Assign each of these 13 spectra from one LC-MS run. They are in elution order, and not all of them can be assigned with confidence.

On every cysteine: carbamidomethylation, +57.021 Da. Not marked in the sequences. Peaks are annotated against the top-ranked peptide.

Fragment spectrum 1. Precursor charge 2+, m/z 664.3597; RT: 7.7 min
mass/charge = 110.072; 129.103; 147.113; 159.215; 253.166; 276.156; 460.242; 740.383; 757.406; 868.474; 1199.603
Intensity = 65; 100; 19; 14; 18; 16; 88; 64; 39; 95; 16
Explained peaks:
- 110.072: imm H
- 129.103: y_1-H2O
- 147.113: y_1
- 253.166: b_2-NH3
- 276.156: y_2
- 460.242: y_4
- 740.383: b_6
- 868.474: b_7
ID: LRGHFEKPSEK
Match confidence: 0.90
Molecular formula: C59H94N18O17
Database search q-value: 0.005

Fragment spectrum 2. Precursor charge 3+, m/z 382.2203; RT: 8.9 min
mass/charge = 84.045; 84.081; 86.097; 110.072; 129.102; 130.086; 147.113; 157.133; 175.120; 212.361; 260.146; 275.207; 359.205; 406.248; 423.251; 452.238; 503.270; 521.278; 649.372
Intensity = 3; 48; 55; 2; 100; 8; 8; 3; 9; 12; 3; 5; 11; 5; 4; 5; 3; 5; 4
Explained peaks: nothing assigned
ID: unassigned

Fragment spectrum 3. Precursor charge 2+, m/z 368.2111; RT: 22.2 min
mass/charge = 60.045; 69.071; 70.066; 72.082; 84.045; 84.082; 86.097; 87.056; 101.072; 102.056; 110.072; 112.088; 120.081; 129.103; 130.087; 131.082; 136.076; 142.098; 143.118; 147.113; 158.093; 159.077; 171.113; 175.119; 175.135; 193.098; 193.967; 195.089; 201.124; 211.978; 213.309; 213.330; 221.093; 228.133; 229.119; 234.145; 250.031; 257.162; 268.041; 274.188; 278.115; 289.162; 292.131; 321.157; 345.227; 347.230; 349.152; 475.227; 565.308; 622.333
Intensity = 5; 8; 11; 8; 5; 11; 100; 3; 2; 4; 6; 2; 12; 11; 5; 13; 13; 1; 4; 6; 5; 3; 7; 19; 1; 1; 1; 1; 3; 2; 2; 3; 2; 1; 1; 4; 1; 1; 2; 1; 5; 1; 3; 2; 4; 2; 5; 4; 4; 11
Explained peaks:
- 72.082: imm V
- 86.097: imm L/I
- 112.088: imm R-NH3
- 136.076: imm Y
- 143.118: a_2
- 158.093: y_1-NH3
- 171.113: b_2
- 175.119: y_1
- 193.098: internal GY-CO
- 221.093: internal GY
- 228.133: b_3
- 257.162: y_2-NH3
- 274.188: y_2
- 278.115: internal GGY
- 292.131: internal GYA
- 345.227: y_3
- 349.152: internal GGYA
- 565.308: y_5
- 622.333: y_6
ID: IGGYAVR
Match confidence: 0.90
Molecular formula: C33H54N10O9
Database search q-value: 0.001
Protein match: Trans-2,3-dihydro-3-hydroxyanthranilate isomerase (SAMN04488557_1233, A0A1I7N3Y7)

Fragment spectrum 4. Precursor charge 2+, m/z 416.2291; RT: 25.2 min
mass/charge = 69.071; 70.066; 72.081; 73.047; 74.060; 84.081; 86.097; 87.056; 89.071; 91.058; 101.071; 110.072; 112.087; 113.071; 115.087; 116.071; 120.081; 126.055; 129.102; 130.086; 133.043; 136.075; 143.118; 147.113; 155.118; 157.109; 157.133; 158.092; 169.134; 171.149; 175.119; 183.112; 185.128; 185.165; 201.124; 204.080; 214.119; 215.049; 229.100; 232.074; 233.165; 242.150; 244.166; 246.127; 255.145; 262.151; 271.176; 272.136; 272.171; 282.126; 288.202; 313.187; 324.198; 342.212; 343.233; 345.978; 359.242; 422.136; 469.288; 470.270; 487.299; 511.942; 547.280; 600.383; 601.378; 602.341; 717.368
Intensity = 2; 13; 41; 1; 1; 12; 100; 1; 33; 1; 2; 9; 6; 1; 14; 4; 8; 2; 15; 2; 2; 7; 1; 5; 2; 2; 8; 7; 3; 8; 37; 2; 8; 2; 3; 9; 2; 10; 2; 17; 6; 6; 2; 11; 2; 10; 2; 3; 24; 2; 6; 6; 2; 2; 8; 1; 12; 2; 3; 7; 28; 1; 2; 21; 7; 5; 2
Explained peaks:
- 86.097: imm L/I
- 101.071: imm Q
- 112.087: imm R-NH3
- 133.043: imm C(cam)
- 157.109: y_1-H2O
- 157.133: internal AL-CO
- 158.092: y_1-NH3
- 175.119: y_1
- 185.128: internal AL
- 204.080: a_2
- 232.074: b_2
- 242.150: internal IQ
- 271.176: y_2-NH3
- 288.202: y_2
- 313.187: internal IQA
- 342.212: y_3-NH3
- 359.242: y_3
- 469.288: y_4-H2O
- 470.270: y_4-NH3
- 487.299: y_4
- 600.383: y_5
ID: ACIQALR
Match confidence: 0.90
Molecular formula: C34H62N12O10S
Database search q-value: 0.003

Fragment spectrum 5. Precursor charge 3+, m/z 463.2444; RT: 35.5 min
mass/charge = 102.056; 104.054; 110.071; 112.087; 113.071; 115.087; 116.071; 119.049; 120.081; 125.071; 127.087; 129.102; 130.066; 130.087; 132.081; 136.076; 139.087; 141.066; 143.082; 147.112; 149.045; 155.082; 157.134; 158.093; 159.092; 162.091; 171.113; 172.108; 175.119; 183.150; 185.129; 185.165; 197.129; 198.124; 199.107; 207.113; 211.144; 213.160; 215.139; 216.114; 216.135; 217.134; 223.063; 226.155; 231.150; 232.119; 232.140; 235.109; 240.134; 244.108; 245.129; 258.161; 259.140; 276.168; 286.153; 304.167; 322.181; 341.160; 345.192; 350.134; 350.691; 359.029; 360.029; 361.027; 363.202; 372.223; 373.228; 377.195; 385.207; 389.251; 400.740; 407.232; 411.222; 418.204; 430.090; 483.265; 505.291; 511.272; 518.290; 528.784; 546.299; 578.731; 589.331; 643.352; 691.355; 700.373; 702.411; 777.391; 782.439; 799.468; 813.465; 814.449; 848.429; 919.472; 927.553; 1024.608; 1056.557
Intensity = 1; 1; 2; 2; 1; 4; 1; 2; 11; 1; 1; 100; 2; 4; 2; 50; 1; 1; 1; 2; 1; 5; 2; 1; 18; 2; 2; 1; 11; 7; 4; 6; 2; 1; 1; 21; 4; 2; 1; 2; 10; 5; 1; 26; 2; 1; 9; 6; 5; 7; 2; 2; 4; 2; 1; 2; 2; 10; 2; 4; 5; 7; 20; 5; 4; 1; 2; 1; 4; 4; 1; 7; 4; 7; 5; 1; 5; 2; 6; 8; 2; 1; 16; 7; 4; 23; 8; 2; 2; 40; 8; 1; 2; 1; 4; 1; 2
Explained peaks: nothing assigned
ID: no confident match

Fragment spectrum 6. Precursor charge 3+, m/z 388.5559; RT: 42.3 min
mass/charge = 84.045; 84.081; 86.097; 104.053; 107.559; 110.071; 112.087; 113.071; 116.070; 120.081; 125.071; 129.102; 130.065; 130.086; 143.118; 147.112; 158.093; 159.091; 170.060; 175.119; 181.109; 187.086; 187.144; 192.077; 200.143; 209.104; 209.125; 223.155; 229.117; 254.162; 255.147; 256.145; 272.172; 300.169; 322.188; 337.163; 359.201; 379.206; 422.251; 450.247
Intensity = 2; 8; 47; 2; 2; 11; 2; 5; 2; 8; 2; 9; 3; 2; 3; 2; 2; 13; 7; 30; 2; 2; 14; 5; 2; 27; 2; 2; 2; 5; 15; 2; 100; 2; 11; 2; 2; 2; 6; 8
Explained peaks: nothing assigned
ID: no reliable match

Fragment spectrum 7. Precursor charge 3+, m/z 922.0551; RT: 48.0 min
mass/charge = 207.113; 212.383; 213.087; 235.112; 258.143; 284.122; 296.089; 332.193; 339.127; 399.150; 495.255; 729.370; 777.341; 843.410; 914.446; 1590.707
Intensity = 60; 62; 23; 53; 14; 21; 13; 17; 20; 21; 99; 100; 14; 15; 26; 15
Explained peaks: nothing assigned
ID: no confident match

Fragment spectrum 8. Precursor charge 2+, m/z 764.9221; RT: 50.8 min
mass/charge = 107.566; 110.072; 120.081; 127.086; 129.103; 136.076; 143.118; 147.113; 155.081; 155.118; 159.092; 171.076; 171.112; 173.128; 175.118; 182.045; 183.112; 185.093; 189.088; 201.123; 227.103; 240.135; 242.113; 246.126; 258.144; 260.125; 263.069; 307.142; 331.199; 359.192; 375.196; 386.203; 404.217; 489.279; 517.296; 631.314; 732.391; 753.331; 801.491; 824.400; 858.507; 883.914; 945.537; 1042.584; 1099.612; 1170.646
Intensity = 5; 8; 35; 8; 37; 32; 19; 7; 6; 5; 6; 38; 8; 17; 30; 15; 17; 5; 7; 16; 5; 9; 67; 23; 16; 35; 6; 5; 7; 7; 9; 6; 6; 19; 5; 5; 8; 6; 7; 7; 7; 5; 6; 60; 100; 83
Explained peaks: nothing assigned
ID: unidentified

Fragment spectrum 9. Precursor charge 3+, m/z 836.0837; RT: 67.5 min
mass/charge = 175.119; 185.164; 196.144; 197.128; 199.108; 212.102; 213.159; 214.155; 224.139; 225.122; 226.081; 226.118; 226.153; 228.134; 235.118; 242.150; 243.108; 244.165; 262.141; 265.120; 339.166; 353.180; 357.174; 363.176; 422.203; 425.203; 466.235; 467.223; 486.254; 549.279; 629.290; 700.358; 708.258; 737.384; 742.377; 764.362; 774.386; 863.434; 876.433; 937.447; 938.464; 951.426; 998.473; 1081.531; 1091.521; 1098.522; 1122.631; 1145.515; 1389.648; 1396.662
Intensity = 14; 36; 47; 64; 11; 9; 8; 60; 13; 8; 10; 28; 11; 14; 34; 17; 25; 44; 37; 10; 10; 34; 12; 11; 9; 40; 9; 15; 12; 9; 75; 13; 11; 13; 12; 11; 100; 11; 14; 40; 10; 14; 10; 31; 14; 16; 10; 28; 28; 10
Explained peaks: nothing assigned
ID: not identified

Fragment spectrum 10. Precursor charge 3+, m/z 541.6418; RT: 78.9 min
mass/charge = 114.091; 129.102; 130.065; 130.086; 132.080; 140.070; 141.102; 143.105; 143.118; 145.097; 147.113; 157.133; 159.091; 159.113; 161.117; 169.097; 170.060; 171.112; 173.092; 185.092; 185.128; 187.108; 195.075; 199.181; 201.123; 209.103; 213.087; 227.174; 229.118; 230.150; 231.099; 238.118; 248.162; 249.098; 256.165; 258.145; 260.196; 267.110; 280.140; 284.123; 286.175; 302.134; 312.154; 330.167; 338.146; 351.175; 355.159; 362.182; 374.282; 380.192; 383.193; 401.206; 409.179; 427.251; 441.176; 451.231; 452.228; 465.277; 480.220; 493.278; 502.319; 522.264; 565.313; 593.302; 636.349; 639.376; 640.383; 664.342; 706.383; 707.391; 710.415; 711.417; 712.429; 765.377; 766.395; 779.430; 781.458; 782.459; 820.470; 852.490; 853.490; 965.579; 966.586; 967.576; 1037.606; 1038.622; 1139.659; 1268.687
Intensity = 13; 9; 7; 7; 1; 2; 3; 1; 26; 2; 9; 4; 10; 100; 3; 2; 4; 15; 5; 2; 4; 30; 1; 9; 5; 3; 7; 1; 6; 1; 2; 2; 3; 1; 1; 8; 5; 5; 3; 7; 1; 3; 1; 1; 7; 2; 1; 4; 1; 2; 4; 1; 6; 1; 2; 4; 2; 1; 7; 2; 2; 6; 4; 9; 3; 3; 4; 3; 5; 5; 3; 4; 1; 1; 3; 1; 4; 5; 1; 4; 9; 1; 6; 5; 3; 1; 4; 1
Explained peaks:
- 129.102: y_1-H2O
- 130.086: y_1-NH3
- 147.113: y_1
- 157.133: a_2
- 185.128: b_2
- 256.165: b_3
- 260.196: y_2
- 502.319: y_4
- 639.376: y_5
- 710.415: y_6
- 781.458: y_7
- 967.576: y_9
- 1139.659: y_11
- 1268.687: y_12
ID: AIAVETAVSAAHELLK
Match confidence: 0.90
Molecular formula: C72H123N19O23
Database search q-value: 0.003
Protein match: ATP synthase subunit b (atpF, N0BGJ9)

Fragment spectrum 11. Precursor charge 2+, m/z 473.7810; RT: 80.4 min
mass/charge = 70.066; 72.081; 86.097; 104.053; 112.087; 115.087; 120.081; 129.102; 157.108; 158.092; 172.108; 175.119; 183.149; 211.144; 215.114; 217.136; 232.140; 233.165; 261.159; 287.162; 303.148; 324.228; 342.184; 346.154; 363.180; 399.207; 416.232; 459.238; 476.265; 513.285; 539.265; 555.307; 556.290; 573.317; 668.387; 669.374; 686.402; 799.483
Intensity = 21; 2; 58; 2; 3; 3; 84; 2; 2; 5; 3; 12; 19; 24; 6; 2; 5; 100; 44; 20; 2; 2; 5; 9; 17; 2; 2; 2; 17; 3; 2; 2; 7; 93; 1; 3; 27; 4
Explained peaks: nothing assigned
ID: no confident match

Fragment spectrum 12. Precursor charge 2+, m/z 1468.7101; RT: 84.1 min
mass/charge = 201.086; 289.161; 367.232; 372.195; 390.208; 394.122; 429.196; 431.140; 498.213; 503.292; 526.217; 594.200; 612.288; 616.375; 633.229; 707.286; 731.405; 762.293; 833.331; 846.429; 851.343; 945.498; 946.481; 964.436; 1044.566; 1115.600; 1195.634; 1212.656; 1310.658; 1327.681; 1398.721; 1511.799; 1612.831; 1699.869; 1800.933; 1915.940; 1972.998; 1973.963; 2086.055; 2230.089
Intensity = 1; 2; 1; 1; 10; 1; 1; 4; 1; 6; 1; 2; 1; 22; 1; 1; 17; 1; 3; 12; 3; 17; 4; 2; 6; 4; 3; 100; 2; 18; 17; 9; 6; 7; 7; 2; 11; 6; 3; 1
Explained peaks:
- 201.086: internal AE
- 289.161: y_2
- 367.232: internal PAVV
- 372.195: y_3-H2O
- 390.208: y_3
- 429.196: b_4
- 431.140: internal AEDD
- 503.292: y_4
- 526.217: b_5-H2O
- 616.375: y_5
- 731.405: y_6
- 846.429: y_7
- 945.498: y_8
- 1044.566: y_9
- 1115.600: y_10
- 1195.634: y_11-NH3
- 1212.656: y_11
- 1310.658: y_12-NH3
- 1327.681: y_12
ID: IAEDDFGSLGDTSTLSDPAVVDDLITNR
Match confidence: 0.90
Molecular formula: C124H198N32O50
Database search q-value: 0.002
Protein match: Acetyl-coenzyme A synthetase (acsA, A0A1I7NTU4)

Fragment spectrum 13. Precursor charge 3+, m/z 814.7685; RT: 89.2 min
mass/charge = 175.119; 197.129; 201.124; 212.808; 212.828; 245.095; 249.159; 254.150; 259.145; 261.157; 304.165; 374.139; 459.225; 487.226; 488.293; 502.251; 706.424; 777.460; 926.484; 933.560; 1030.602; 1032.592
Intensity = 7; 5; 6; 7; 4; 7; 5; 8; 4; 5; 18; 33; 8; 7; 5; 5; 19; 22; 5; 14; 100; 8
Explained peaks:
- 175.119: y_1
- 245.095: internal PM(ox)
- 254.150: internal PGV
- 304.165: b_3
- 374.139: internal PM(ox)E
- 487.226: internal PM(ox)EI
- 488.293: b_5
- 706.424: y_6
- 777.460: y_7
- 926.484: b_8
- 933.560: y_9
- 1030.602: y_10
ID: GVFLAFQYPM(ox)EIPGVAGLTFLR
Match confidence: 0.90
Molecular formula: C117H176N26O29S
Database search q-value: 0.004

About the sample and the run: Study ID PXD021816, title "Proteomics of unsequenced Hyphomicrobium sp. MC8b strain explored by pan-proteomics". Species sampled: Hyphomicrobium sp. MC8b. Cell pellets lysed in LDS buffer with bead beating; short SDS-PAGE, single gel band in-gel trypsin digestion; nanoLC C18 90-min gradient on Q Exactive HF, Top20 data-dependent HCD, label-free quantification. Recorded for this sample: strain: MC8b; material: cells; medium: mineral minimal medium; time: exponential phase; genome: PRJEB40967. For digestion, trypsin was used. Measurements were performed with Q Exactive HF as the instrument.